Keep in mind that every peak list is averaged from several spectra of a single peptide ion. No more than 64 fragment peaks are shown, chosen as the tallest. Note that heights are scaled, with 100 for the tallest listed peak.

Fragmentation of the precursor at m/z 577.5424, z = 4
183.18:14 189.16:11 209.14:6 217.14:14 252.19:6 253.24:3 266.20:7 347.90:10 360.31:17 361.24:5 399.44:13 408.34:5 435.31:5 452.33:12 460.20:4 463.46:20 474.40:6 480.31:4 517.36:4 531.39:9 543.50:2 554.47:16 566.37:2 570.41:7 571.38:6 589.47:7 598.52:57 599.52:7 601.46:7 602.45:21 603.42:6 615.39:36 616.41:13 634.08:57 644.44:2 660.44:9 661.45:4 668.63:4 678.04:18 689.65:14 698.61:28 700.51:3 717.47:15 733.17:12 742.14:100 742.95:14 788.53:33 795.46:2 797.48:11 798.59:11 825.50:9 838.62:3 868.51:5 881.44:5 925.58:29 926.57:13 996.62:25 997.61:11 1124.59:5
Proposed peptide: VNHTYPLSEAAQAHADLEGRK
Confidence: 0.99
Modified residues: none | Calculated mass: 2306.1404 Da | Share of listed intensity explained: 74% | Bond coverage: 14 of 20 | Order not shown by the fragments: V1-T4, L17-E18, G19-K21
Matched peaks: 742.14 is y14^2, 598.52 is y11^2, 634.08 is y12^2, 615.39 is b5, 788.53 is y7, 925.58 is y8, 698.61 is y13^2, 996.62 is y9, 602.45 is y5, 463.46 is y8^2, 360.31 is y3, 717.47 is y6, 689.65 is y13-H2O^2, 616.41 is b5 isotope, 926.57 is y8 isotope, 399.44 is y11^3, 733.17 is y14-H2O^2, 452.33 is b4, 798.59 is y15^2, 997.61 is y9 isotope, 797.48 is a7, 825.50 is b7, 531.39 is b15^3, 589.47 is y11-H2O^2, 603.42 is y5 isotope, 435.31 is b4-NH3, 1124.59 is y10, 361.24 is y3 isotope, 700.51 is y6-NH3

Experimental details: organism=Zea mays. Fragmentation | HCD. Fragment m/z values are accurate only to about 0.5.